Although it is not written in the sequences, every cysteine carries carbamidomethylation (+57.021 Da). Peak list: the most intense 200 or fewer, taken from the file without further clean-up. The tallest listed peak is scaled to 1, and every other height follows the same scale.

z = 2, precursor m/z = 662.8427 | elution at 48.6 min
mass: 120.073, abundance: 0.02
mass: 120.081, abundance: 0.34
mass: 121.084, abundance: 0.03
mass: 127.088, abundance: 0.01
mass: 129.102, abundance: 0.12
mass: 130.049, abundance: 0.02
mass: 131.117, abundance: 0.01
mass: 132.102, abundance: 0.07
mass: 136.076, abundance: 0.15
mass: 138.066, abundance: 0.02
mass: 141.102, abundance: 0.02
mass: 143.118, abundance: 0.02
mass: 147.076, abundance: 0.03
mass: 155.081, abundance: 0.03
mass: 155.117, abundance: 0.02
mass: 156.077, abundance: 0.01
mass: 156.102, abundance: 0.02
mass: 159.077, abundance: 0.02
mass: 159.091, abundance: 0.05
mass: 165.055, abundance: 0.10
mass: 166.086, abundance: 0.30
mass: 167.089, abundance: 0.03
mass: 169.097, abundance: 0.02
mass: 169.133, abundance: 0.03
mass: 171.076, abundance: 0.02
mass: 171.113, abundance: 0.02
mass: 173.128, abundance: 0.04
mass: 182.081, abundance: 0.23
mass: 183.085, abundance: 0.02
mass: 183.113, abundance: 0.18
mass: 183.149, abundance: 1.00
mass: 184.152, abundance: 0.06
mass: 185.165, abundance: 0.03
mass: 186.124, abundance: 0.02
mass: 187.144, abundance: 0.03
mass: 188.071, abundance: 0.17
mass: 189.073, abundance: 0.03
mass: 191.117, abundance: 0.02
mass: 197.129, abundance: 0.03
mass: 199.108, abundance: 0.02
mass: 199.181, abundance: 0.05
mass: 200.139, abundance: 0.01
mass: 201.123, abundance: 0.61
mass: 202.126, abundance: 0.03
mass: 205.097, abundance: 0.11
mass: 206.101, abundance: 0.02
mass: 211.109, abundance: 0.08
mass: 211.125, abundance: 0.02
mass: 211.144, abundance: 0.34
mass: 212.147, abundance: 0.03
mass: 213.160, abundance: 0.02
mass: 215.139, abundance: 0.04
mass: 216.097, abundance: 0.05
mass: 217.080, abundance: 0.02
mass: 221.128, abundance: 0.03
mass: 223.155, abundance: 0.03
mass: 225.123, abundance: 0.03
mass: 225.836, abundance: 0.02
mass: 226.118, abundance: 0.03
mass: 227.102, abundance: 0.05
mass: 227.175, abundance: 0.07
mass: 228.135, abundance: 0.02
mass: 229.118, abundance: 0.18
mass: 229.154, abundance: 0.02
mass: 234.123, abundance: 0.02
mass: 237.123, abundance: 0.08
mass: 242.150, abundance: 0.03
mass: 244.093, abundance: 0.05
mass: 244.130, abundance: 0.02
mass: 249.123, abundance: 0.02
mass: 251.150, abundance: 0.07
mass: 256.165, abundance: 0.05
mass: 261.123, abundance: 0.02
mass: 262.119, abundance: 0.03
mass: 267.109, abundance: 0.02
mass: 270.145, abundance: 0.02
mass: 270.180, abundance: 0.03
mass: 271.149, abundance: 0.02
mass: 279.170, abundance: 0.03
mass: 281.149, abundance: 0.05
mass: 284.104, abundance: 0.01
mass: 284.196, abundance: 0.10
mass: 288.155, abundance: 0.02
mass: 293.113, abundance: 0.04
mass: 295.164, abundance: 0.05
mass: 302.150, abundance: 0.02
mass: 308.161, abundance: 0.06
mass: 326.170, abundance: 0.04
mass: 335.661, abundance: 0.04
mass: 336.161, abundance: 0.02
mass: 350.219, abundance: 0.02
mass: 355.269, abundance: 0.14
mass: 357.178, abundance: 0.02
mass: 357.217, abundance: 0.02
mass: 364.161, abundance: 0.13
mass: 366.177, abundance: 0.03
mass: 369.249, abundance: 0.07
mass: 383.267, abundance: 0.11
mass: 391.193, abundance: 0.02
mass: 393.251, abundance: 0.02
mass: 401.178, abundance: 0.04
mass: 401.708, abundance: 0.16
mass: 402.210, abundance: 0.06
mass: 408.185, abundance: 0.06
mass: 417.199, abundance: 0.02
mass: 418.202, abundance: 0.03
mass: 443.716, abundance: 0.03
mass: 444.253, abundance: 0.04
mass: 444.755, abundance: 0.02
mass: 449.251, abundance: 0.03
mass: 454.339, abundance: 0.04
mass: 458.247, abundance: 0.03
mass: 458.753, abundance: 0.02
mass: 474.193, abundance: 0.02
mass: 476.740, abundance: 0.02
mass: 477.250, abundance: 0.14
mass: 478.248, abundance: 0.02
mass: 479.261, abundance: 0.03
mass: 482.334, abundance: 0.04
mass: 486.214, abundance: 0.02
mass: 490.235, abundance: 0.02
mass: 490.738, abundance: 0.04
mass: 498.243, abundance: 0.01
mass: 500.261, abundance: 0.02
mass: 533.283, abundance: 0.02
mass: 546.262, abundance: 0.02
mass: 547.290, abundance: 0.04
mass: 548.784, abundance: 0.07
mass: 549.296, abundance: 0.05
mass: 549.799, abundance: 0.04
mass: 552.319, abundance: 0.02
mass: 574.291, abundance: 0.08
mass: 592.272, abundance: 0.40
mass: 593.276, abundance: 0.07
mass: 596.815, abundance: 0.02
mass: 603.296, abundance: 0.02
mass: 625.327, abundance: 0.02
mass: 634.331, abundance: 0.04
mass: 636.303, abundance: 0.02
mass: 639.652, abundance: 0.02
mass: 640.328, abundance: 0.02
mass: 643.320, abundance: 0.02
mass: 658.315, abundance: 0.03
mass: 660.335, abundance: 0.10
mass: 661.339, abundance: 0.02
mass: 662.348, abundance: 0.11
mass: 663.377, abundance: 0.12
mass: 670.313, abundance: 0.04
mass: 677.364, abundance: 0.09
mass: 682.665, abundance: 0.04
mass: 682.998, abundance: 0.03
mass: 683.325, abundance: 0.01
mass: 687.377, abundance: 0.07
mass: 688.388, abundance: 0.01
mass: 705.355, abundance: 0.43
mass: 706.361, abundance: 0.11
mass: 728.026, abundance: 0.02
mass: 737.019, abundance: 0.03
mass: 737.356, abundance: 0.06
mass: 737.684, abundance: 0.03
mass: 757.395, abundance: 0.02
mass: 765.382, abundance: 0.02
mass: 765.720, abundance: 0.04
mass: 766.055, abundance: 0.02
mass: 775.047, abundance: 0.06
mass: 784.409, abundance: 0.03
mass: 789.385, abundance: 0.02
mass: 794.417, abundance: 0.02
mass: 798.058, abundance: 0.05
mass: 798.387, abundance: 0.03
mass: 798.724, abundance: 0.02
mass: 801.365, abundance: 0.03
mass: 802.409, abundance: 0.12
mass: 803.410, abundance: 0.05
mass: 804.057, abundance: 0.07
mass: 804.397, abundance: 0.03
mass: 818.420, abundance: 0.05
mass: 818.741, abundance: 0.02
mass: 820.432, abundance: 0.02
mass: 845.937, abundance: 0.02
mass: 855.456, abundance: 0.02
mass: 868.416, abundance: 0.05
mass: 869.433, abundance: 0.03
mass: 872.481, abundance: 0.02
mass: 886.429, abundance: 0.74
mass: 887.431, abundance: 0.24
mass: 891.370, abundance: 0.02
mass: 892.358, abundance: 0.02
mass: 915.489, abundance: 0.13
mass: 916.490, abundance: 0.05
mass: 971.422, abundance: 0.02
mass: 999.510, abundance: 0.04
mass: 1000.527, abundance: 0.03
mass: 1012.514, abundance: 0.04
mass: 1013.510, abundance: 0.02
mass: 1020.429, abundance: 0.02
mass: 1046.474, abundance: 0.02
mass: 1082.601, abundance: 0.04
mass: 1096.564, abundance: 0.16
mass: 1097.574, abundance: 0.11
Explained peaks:
mz,ion
136.08,immonium Y
182.08,y1
183.09,y1 13C
201.12,a2
202.13,a2 13C
211.11,b2-H2O
229.12,b2
295.16,y2
308.16,b3-H2O
326.17,b3
364.16,int PEH
366.18,int HID
401.71,b7^2+
402.21,b7^2+ 13C
443.72,y7^2+
449.25,b8-H2O^2+
458.25,b8^2+
458.75,b8^2+ 13C
479.26,int HIDI
500.26,y8^2+
548.78,y9^2+
592.27,int PEHID
593.28,int PEHID 13C
660.34,y5
661.34,y5 13C
687.38,int PIPEHI
705.36,int PEHIDI
706.36,int PEHIDI 13C
784.41,b7-H2O
789.39,y6
802.41,b7
803.41,b7 13C
868.42,y7-H2O
886.43,y7
887.43,y7 13C
915.49,b8
916.49,b8 13C
999.51,y8
1012.51,b9-H2O
1013.51,b9-H2O 13C
1096.56,y9
1097.57,y9 13C
Proposed peptides:
1) EVPIPEHIDIY: 0.99
PTMs: none | Formula: C62H93N13O19 | Precursor mass error: -0.2 ppm | Matched intensity: 40% | Cleavages seen: 9 of 10 | Organism: Homo sapiens | Termini: one end was not made by the enzyme

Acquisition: Sample from Homo sapiens. enzyme=chymotrypsin. Acquisition details: instrument Q Exactive, fragmentation HCD.